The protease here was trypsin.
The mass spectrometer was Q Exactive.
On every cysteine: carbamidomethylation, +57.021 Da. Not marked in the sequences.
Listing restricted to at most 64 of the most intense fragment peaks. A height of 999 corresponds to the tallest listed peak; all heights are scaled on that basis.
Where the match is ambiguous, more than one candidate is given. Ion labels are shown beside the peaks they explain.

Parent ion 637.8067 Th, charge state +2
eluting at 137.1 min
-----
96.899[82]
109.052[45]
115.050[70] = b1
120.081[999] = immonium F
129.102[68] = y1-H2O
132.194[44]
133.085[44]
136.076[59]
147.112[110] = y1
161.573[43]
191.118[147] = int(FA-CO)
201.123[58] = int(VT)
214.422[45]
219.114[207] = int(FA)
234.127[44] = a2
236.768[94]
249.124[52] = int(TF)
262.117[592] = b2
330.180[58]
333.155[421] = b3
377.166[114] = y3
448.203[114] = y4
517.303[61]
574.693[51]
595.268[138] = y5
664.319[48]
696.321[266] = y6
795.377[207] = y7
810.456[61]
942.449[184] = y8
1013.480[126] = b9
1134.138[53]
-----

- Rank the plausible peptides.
    [+43.0058]-AFAFVTFADDK: 0.85
  none of these: 0.15

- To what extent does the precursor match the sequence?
  The computed m/z is 637.8062; the error is therefore +0.7 ppm.

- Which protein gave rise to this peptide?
  TAR DNA-binding protein 43 (Tardbp, A0A8I6GLU8), residues 228 to 238.

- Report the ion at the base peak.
  That peak, m/z 120.081, is immonium F: the immonium ion of phenylalanine.